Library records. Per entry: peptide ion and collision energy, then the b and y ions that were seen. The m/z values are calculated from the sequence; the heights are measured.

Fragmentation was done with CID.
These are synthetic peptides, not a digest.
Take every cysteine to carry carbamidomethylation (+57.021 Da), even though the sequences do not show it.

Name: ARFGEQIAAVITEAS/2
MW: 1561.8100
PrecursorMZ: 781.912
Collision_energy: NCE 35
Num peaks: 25
306.130 3 y3+
407.177 12 y4+
472.751 4 b9++
520.261 26 y5+
522.285 14 b10++
561.278 4 b5+
578.827 15 b11++
619.330 14 y6+
629.351 13 b12++
689.337 5 b6+
690.367 9 y7+
693.872 30 b13++
729.391 100 b14++
746.394 1 y14++
761.404 7 y8+
802.421 16 b7+
873.458 20 b8+
874.488 8 y9+
944.495 36 b9+
1002.547 2 y10+
1043.563 89 b10+
1156.647 57 b11+
1257.695 10 b12+
1335.679 2 y13+
1386.738 3 b13+

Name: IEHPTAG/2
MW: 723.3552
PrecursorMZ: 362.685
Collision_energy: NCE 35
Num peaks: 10
147.076 24 y2+
243.134 15 b2+
289.650 6 b5++
325.169 85 b6++
345.177 100 y4+
380.193 50 b3+
482.236 15 y5+
578.293 38 b5+
611.278 15 y6+
649.330 32 b6+

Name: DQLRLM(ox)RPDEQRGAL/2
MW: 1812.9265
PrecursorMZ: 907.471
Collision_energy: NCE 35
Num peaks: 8
544.320 14 y5+
673.363 55 y6+
777.894 9 b12++
841.923 23 b14++
849.957 100 y14++
885.442 5 y8+
1026.551 5 b8+
1141.578 41 b9+

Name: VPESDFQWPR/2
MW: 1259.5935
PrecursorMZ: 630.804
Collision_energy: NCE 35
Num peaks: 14
197.128 1 b2+
272.172 6 y2+
326.171 2 b3+
458.251 8 y3+
528.230 4 b5+
581.270 100 y9++
586.310 4 y4+
733.378 7 y5+
803.357 3 b7+
848.405 10 y6+
935.437 12 y7+
989.436 3 b8+
1064.480 10 y8+
1161.532 2 y9+

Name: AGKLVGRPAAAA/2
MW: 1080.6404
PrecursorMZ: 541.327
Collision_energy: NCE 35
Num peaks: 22
257.161 11 b3+
341.722 3 b7++
356.709 4 y8++
370.245 47 b4+
390.248 2 b8++
400.219 11 y5+
413.251 2 y9++
425.767 6 b9++
461.285 30 b10++
469.313 42 b5+
477.298 22 y10++
496.804 67 b11++
505.809 18 y11++
526.335 9 b6+
556.320 6 y6+
613.342 84 y7+
682.436 20 b7+
712.410 100 y8+
779.489 2 b8+
825.494 61 y9+
850.526 3 b9+
921.563 4 b10+

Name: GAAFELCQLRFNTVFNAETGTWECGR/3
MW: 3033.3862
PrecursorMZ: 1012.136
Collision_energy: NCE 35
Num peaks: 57
392.171 23 y3+
476.214 3 b5+
483.709 2 y8++
521.214 43 y4+
573.790 12 b10++
583.748 4 y10++
589.298 7 b6+
640.770 4 y11++
647.324 4 b11++
704.346 15 b12++
707.293 47 y5+
714.304 21 y12++
749.329 8 b7+
754.869 26 b13++
763.838 10 y13++
804.404 41 b14++
808.341 23 y6+
814.362 10 y14++
865.362 97 y7+
871.384 18 y15++
877.387 29 b8+
934.959 52 b16++
944.918 10 y16++
966.410 100 y8+
970.478 78 b17++
990.471 42 b9+
1022.968 2 y17++
1034.999 29 b18++
1079.510 12 y18++
1085.523 58 b19++
1095.452 70 y9+
1114.034 10 b20++
1143.540 3 y19++
1146.572 39 b10+
1164.557 30 b21++
1166.490 46 y10+
1223.555 13 y20++
1257.597 51 b22++
1280.097 17 y21++
1280.532 72 y11+
1293.641 17 b11+
1322.118 27 b23++
1344.618 16 y22++
1402.134 26 b24++
1407.684 16 b12+
1418.152 4 y23++
1427.601 75 y12+
1430.645 18 b25++
1453.671 4 y24++
1508.731 14 b13+
1526.669 6 y13+
1607.800 26 b14+
1627.717 6 y14+
1754.868 5 b15+
1868.911 2 b16+
1888.828 1 y16+
1939.948 3 b17+

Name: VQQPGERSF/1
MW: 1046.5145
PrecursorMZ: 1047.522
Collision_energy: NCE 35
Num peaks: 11
356.193 7 b3+
409.219 63 y3+
510.267 16 b5+
538.262 3 y4+
595.283 6 y5+
639.310 14 b6+
692.336 99 y6+
795.411 100 b7+
820.395 17 y7+
882.443 44 b8+
948.453 4 y8+

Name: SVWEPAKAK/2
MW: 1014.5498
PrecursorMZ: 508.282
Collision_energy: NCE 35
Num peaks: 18
187.108 8 b2+
218.150 1 y2+
322.192 1 y6++
346.245 2 y3+
373.187 9 b3+
399.711 8 b7++
415.232 100 y7++
417.282 8 y4+
435.229 21 b8++
464.766 10 y8++
502.230 14 b4+
514.335 34 y5+
599.282 5 b5+
643.377 22 y6+
670.320 3 b6+
798.414 12 b7+
829.457 49 y7+
869.452 18 b8+

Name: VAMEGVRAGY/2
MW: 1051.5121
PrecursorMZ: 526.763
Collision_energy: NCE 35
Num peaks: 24
171.113 8 b2+
182.081 32 y1+
239.103 11 y2+
283.158 1 y5++
302.153 10 b3+
310.140 12 y3+
372.197 2 b7++
376.190 1 y7++
407.716 5 b8++
431.196 22 b4+
436.226 56 b9++
441.711 100 y8++
466.241 49 y4+
477.229 7 y9++
488.217 9 b5+
565.309 18 y5+
587.286 22 b6+
622.331 68 y6+
743.387 20 b7+
751.373 44 y7+
814.424 15 b8+
871.445 41 b9+
882.414 41 y8+
953.451 8 y9+

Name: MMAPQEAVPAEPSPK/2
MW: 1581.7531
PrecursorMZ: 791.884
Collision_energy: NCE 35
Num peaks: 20
334.125 3 b3+
428.250 9 y4+
557.293 2 y5+
559.237 2 b5+
625.325 100 y12++
628.330 2 y6+
660.843 35 y13++
688.279 5 b6+
725.383 77 y7+
726.364 18 y14++
759.316 14 b7+
824.451 15 y8+
858.385 41 b8+
895.488 12 y9+
1024.531 7 y10+
1026.475 2 b10+
1152.589 1 y11+
1155.517 9 b11+
1249.642 10 y12+
1320.679 3 y13+

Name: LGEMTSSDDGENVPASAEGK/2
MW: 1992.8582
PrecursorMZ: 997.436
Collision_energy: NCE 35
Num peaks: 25
333.177 2 y3+
404.214 2 y4+
491.246 5 y5+
562.283 1 y6+
659.336 100 y7+
688.302 2 y14++
758.404 8 y8+
782.342 1 y16++
821.335 5 b8+
847.862 5 y17++
872.447 7 y9+
936.362 7 b9+
1058.511 11 y11+
1122.426 3 b11+
1173.538 8 y12+
1236.469 4 b12+
1288.565 6 y13+
1335.537 48 b13+
1375.597 7 y14+
1462.629 9 y15+
1503.627 2 b15+
1563.677 5 y16+
1590.659 2 b16+
1661.696 2 b17+
1790.739 4 b18+

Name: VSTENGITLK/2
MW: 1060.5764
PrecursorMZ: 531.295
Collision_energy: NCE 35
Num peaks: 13
187.108 23 b2+
260.197 9 y2+
361.245 41 y3+
417.198 9 b4+
438.245 68 y8++
474.329 9 y4+
481.761 18 y9++
645.393 50 y6+
701.346 9 b7+
774.436 27 y7+
875.483 100 y8+
915.478 5 b9+
962.515 27 y9+

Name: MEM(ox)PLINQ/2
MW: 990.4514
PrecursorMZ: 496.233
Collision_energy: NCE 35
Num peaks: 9
147.076 2 y1+
261.119 59 y2+
374.203 7 y3+
408.126 7 b3+
487.287 15 y4+
584.340 9 y5+
618.263 8 b5+
731.376 100 y6+
845.390 9 b7+